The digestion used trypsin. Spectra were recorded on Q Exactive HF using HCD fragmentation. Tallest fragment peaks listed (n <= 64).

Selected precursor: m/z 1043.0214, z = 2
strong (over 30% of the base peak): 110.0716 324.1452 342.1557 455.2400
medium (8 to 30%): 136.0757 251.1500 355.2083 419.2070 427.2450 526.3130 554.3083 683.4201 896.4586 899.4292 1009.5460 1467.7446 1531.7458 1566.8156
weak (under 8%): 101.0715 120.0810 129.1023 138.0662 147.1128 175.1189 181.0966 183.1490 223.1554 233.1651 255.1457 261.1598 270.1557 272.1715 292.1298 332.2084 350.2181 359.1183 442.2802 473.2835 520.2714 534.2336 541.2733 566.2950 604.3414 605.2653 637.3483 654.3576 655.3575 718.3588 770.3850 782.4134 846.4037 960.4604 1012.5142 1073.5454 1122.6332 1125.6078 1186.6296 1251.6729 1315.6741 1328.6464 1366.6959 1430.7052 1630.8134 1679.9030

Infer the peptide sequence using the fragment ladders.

In neutral form, the 2+ precursor at m/z 1043.0214 has a mass of 2084.028 Da.

y ions, from the C-terminus, starting at water plus a proton (19.018):
y1 175.1189: +156.1011 = R
y2 272.1715: +97.0526 = P
y3 419.2070: +147.0355 = M(+15.99)
y4 534.2336: +115.0266 = D
y5 605.2653: +71.0317 = A
y6 718.3588: +113.0935 = L/I
y7 846.4037: +128.0449 = Q
y8 960.4604: +114.0567 = N
y9 1073.5454: +113.0850 = L/I
y10 1186.6296: +113.0842 = L/I
y11 1315.6741: +129.0445 = E
y12 1430.7052: +115.0311 = D
y13 1531.7458: +101.0406 = T
y14 1630.8134: +99.0676 = V
Last y ion to whole peptide (MH+): 454.22 = residues not identified by this step

b ions in order from the N-terminus, measured from a proton (1.007):
b(n) 342.1557: +341.1484 = residues not identified by this step
b(n) 455.2400: +113.0843 = L/I
b(n) 554.3083: +99.0683 = V
b(n) 655.3575: +101.0492 = T
b(n) 770.3850: +115.0275 = D
b(n) 899.4292: +129.0442 = E
b(n) 1012.5142: +113.0850 = L/I
b(n) 1125.6078: +113.0936 = L/I

Sequence with mass gaps: (341.1484 Da)LVTDELLNQLADM[+15.9949]PR. Any L could be I.

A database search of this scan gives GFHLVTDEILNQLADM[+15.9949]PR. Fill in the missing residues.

341.1484 = GFH (calculated 341.149)
Calculated mass 2084.036 Da; observed 2084.028 Da.

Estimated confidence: 99%
Labelled peaks:
y1 175.1189
y2 272.1715
y3 419.2070
y4 534.2336
y5 605.2653
y6 718.3588
y7 846.4037
y8 960.4604
y9 1073.5454
y10 1186.6296
y11 1315.6741
y12 1430.7052
y13 1531.7458
y14 1630.8134
b3 342.1557
b4 455.2400
b5 554.3083
b6 655.3575
b7 770.3850
b8 899.4292
b9 1012.5142
b10 1125.6078
y2-NH3 255.1457
y3-CH4SO 355.2083
y5-CH4SO 541.2733
y6-CH4SO 654.3576
y7-CH4SO 782.4134
y8-CH4SO 896.4586
y9-CH4SO 1009.5460
y10-CH4SO 1122.6332
y11-CH4SO 1251.6729
y12-CH4SO 1366.6959
y13-CH4SO 1467.7446
y14-CH4SO 1566.8156
y15-CH4SO 1679.9030
b3-H2O 324.1452
b6-H2O 637.3483
a4 427.2450
a5 526.3130
internal-HL-CO 223.1554
internal-HL 251.1500
internal-HLV 350.2181
imm Q 101.0715
imm H 110.0716
imm F 120.0810